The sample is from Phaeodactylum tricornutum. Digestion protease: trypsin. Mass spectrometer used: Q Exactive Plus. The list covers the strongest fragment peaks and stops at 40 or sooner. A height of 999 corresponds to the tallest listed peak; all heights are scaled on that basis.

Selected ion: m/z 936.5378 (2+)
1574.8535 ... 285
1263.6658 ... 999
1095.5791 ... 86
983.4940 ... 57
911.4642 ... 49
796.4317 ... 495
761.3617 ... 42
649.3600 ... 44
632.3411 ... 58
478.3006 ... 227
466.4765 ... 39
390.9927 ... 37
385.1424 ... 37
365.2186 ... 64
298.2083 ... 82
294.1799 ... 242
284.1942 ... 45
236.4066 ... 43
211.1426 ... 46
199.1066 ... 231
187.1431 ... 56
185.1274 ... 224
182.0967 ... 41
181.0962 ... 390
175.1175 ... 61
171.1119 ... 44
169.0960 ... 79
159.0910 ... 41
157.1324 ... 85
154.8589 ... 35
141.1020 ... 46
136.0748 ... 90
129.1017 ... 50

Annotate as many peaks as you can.
175.12 y1 +R
649.36 y5
796.43 y6 +F
911.46 y7 +D
1095.58 y9 +LA
1263.67 y11 +PA
632.34 y11^2
1574.85 y14 +PTI
185.13 b2 +AL
298.21 b3 +I
478.30 b5-H2O
157.13 a2
141.10 int(PA-CO)
169.10 int(PA)
171.11 int(PT-CO)
181.10 int(PT-H2O)
199.11 int(PT)
211.14 int(IP)
136.07 imm. Y

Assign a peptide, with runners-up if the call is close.
ALIPTIPALADFPYTIR
Estimated probability: 0.99
Runners-up: none found

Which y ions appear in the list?
y1, y5, y6, y7, y9, y11 and y14.